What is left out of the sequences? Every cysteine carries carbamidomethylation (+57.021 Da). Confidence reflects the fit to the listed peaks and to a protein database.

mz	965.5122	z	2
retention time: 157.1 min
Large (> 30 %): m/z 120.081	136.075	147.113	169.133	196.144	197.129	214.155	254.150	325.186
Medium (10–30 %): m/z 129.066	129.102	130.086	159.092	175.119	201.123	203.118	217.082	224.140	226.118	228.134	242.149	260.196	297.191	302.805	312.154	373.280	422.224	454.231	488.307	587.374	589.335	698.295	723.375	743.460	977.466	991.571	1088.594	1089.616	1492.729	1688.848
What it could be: {"QIPVGAEEDFTGVVDLIK": "99%"}
Modifications: none | Formula: C87H140N20O29 | Calculated monoisotopic mass: 1929.0095 Da | Precursor mass error: +0.2 ppm | Cleavages seen: 9 of 17 | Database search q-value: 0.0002 | Protein's organism: Proteus mirabilis | Cleavage: one end was not made by the enzyme
Ions assigned:
- 120.081: imm. F
- 129.102: y1-H2O
- 130.086: y1-NH3
- 147.113: y1
- 214.155: a2
- 224.140: b2-H2O
- 228.134: int VGA
- 242.149: b2
- 254.150: int PVG
- 260.196: y2
- 325.186: int PVGA
- 373.280: y3
- 454.231: int PVGAE
- 488.307: y4
- 587.374: y5
- 743.460: y7
- 991.571: y9
- 1088.594: y10-H2O
- 1492.729: y14
- 1688.848: y16

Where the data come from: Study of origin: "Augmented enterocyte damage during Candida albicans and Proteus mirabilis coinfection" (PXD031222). Species in the dataset: Candida albicans and Proteus mirabilis HI4320. Recorded for this sample: strain: HI4320; medium: KBM cell culture medium; treatment: none (unconditioned medium); time: 5 h. The proteins had been digested by trypsin. Note that the instrument was Q Exactive HF.